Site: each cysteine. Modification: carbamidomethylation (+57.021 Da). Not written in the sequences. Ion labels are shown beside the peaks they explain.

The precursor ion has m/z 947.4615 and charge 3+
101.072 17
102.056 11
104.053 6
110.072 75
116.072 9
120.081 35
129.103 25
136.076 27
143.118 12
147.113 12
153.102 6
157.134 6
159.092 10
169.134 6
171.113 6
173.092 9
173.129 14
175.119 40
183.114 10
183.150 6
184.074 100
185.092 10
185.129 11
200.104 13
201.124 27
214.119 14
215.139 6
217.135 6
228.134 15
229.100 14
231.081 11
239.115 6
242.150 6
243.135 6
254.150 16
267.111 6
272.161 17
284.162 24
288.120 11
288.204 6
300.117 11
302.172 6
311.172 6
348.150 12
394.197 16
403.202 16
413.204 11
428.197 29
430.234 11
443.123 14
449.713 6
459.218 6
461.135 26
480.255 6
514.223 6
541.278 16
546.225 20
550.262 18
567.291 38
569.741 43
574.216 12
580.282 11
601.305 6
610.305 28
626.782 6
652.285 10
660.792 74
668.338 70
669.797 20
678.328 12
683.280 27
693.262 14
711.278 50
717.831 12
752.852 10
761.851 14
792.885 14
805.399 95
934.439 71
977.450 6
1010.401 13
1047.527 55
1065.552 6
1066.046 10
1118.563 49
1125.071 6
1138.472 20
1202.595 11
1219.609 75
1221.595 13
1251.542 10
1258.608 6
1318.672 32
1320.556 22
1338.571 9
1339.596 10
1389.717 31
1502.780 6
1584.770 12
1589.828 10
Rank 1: no confident match

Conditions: The sample was sourced from Neurospora crassa. Recorded for this sample: strain: FGSC 2489; genotype: wild type; medium: Vogel's salts, pre-grown on 2% sucrose; treatment: D-xylose; dose: 2 mM; time: 2 minute. The proteins were cleaved with trypsin. What were the spectra measured on? Q Exactive.